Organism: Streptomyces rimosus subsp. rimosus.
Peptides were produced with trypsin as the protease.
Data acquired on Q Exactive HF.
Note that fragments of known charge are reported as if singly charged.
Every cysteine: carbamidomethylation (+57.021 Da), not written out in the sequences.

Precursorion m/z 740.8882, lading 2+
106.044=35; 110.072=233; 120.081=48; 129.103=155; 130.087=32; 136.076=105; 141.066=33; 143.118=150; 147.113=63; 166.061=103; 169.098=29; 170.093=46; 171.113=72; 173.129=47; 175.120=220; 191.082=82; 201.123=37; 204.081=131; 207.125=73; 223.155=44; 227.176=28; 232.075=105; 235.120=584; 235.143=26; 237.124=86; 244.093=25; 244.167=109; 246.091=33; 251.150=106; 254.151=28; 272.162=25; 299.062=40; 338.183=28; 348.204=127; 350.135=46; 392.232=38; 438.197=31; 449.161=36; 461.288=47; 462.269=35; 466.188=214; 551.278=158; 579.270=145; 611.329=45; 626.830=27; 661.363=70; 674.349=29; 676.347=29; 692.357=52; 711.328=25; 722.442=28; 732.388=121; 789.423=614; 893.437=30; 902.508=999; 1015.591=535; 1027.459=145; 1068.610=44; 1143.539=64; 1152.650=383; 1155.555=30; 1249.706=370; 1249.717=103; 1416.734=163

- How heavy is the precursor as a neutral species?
  It comes to 1479.762 Da, via (m/z − 1.00728) × 2.

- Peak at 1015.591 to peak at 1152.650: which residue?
  The interval measures 137.059 and matches histidine (H), residue mass 137.059.

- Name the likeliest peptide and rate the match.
  CAPHILGAAQSSLR
Reliability: very strong

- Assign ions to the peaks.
  110.072: immonium H, 143.118: int LG-CO, 169.098: int AP, 171.113: int LG, 173.129: int SL-CO, 175.120: y1, 201.123: int SL, 204.081: a2, 207.125: int PH-CO, 223.155: int HI-CO, 227.176: int IL, 232.075: b2, 235.120: int PH, 251.150: int HI, 348.204: int PHI, 461.288: int PHIL, 462.269: y4, 466.188: b4, 551.278: a5, 579.270: b5, 661.363: y6, 674.349: b6-H2O, 692.357: b6, 789.423: y8, 902.508: y9, 1015.591: y10, 1152.650: y11, 1249.706: y12

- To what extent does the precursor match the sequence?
  That is an error of +0.1 ppm, since the calculated m/z is 740.8881.